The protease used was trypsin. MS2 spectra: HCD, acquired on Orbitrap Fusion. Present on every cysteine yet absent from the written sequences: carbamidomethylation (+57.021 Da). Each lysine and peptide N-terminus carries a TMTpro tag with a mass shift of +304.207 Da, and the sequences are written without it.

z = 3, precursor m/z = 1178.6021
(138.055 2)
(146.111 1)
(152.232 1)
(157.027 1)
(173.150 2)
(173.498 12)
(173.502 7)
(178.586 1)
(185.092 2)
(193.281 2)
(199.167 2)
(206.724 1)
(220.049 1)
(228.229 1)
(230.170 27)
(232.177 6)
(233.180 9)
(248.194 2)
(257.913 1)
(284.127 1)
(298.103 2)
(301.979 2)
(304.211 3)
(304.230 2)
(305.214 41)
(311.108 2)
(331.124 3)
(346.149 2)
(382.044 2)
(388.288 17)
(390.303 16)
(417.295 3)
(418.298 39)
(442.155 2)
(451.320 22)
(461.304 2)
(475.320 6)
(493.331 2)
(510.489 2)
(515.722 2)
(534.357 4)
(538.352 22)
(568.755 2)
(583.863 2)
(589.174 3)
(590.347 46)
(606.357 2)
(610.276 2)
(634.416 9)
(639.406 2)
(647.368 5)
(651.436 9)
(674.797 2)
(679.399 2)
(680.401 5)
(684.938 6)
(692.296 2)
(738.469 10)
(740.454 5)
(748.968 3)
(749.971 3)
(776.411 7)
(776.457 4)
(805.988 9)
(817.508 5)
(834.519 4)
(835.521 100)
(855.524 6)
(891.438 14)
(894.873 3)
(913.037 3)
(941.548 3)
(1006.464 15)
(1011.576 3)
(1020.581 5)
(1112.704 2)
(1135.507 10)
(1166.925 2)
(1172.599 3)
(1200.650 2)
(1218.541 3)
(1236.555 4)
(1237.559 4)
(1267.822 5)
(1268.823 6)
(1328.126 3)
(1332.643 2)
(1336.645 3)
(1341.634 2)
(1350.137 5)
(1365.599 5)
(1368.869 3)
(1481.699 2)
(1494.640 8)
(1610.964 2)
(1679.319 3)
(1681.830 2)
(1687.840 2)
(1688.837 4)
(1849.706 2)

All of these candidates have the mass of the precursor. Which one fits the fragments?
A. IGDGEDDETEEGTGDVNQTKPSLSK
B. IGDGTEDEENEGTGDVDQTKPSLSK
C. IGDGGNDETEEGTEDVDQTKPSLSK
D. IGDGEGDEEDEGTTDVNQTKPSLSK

A, which is IGDGEDDETEEGTGDVNQTKPSLSK. Totals of matched b and y ions: 28 for A, 15 for B, 15 for C and 20 for D.

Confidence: 0.99
Marked peaks: 835.521 y5, 590.347 b3, 305.214 intact tag, 418.298 b1, 538.352 y2, 451.320 y1, 390.303 a1, 1006.464 b7, 891.438 b6, 1135.507 b8, 738.469 y4, 634.416 y6²⁺, 651.436 y3, 805.988 y9²⁺, 1494.640 b11, 776.411 b5, 475.320 b2, 684.938 y7²⁺, 1268.823 y6 M+1, 855.524 y10²⁺, 817.508 y5-H2O, 647.368 b4, 1365.599 b10, 1350.137 b20²⁺, 1267.822 y6, 1020.581 y14²⁺, 740.454 y8-NH3²⁺, 1237.559 b9 M+1, 776.457 internal-NQTK, 1236.555 b9, 534.357 internal-TK, 331.124 internal-GTGD, 1172.599 prec-H2O³⁺, 1368.869 y7, 1218.541 b9-H2O, 941.548 y12²⁺, 913.037 y11²⁺, 1011.576 y14-H2O²⁺, 748.968 y8²⁺, 1610.964 y9, 1341.634 b20-NH3²⁺, 185.092 internal-PS